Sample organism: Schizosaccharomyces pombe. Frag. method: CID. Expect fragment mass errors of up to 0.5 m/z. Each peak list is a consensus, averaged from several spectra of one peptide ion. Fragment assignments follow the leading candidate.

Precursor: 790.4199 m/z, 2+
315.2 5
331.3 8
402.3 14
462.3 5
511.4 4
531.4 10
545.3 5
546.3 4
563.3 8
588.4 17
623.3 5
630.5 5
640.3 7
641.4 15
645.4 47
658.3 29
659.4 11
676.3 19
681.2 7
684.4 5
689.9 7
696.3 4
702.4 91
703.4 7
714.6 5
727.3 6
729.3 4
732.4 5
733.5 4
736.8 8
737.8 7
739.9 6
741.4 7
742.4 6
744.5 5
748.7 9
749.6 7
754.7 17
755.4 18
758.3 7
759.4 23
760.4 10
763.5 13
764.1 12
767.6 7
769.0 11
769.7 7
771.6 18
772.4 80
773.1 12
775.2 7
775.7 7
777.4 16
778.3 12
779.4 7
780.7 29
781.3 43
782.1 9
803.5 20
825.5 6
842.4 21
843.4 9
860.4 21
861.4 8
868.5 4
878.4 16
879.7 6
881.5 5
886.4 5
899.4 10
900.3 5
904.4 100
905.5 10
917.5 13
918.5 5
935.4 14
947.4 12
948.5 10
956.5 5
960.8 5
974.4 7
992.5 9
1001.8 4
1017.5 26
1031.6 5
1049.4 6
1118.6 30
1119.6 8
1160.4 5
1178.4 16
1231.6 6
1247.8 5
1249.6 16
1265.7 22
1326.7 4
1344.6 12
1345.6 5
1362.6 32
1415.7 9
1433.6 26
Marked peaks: y3 +LAK (331.3) | y4 +A (402.3) | y5 +E (531.4) | y6 +G (588.4) | y7 +G (645.4) | y8 +G (702.4) | y9 +T (803.5) | y10 +T (904.4) | y11 +I (1017.5) | y12 +T (1118.6) | y13 +F (1265.7) | y14(2+) +I (689.9) | b3 +SNI (315.2) | b4 +F (462.3) | b5 +T (563.3) | b6 +I (676.3) | b7 +T (777.4) | b8 +T (878.4) | b9 +G (935.4) | b10 +G (992.5) | b11 +G (1049.4) | b12 +E (1178.4) | b13 +A (1249.6) | b14 +L (1362.6) | b15 +A (1433.6) | y8-18 (684.4) | y10-18 (886.4) | b5-18 (545.3) | b6-18 (658.3) | b7-18 (759.4) | b8-18 (860.4) | b9-18 (917.5) | b10-18 (974.4) | b11-18 (1031.6) | b12-18 (1160.4) | b13-18 (1231.6) | b14-18 (1344.6) | b15-18 (1415.7) | prec-18(2+) (781.3) | y8 M+1 (703.4) | y10 M+1 (905.5) | y12 M+1 (1119.6)
Match: SNIFTITTGGGEALAK (confident)
Modified residues: none | Molecular formula: C69H114N18O24 | Theoretical neutral mass: 1578.8253 Da | Source protein: Cytosolic Fe-S cluster assembly factor nbp35 (nbp35, O94442) | Residues: 248-263 | Protein's organism: Schizosaccharomyces pombe | Stretches of unproven order: S1-N2